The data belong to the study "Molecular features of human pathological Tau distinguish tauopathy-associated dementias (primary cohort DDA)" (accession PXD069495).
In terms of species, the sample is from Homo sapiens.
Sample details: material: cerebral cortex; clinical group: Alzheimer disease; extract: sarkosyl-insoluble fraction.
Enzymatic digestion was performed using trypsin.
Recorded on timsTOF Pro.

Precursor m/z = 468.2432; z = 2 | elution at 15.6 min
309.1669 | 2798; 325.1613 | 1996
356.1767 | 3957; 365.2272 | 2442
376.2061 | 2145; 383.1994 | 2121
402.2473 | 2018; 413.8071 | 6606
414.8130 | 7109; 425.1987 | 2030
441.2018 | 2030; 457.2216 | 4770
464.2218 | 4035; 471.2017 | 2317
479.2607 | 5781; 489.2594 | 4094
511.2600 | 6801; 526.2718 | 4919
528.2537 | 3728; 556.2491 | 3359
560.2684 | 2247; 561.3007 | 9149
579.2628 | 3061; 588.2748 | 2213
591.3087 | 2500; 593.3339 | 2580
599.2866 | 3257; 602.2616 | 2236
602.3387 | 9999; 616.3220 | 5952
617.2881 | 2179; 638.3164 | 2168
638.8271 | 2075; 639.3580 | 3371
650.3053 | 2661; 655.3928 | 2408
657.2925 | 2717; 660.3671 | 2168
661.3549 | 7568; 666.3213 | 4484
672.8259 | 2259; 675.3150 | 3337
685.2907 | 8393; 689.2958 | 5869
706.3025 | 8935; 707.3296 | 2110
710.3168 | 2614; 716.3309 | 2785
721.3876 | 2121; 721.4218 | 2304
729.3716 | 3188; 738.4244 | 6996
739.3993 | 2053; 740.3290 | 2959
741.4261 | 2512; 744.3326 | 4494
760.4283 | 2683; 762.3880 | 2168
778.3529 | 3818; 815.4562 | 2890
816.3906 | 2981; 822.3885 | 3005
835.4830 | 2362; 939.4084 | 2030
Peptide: ATFHAFNK (good, 90%)
Modified residues: none | Precursor error: +6.1 ppm | Matched intensity: 11% | Backbone bonds with an ion: 4 of 7 | Organism: Homo sapiens | Observed mass: 934.472 Da | Stretches of unproven order: A1-F3, N7-K8
Fragment annotation:
309.1669 | 2798 = unknown; 325.1613 | 1996 = unknown
356.1767 | 3957 = unknown; 365.2272 | 2442 = unknown
376.2061 | 2145 = unknown; 383.1994 | 2121 = unknown
402.2473 | 2018 = unknown; 413.8071 | 6606 = unknown
414.8130 | 7109 = unknown; 425.1987 | 2030 = unknown
441.2018 | 2030 = unknown; 457.2216 | 4770 = b4
464.2218 | 4035 = unknown; 471.2017 | 2317 = unknown
479.2607 | 5781 = y4; 489.2594 | 4094 = unknown
511.2600 | 6801 = unknown; 526.2718 | 4919 = unknown
528.2537 | 3728 = b5; 556.2491 | 3359 = unknown
560.2684 | 2247 = unknown; 561.3007 | 9149 = unknown
579.2628 | 3061 = unknown; 588.2748 | 2213 = unknown
591.3087 | 2500 = unknown; 593.3339 | 2580 = unknown
599.2866 | 3257 = y5-17; 602.2616 | 2236 = unknown
602.3387 | 9999 = unknown; 616.3220 | 5952 = y5
617.2881 | 2179 = unknown; 638.3164 | 2168 = unknown
638.8271 | 2075 = unknown; 639.3580 | 3371 = unknown
650.3053 | 2661 = unknown; 655.3928 | 2408 = unknown
657.2925 | 2717 = unknown; 660.3671 | 2168 = unknown
661.3549 | 7568 = unknown; 666.3213 | 4484 = unknown
672.8259 | 2259 = unknown; 675.3150 | 3337 = b6
685.2907 | 8393 = unknown; 689.2958 | 5869 = unknown
706.3025 | 8935 = unknown; 707.3296 | 2110 = unknown
710.3168 | 2614 = unknown; 716.3309 | 2785 = unknown
721.3876 | 2121 = unknown; 721.4218 | 2304 = unknown
729.3716 | 3188 = unknown; 738.4244 | 6996 = unknown
739.3993 | 2053 = unknown; 740.3290 | 2959 = unknown
741.4261 | 2512 = unknown; 744.3326 | 4494 = unknown
760.4283 | 2683 = unknown; 762.3880 | 2168 = unknown
778.3529 | 3818 = unknown; 815.4562 | 2890 = unknown
816.3906 | 2981 = unknown; 822.3885 | 3005 = unknown
835.4830 | 2362 = unknown; 939.4084 | 2030 = unknown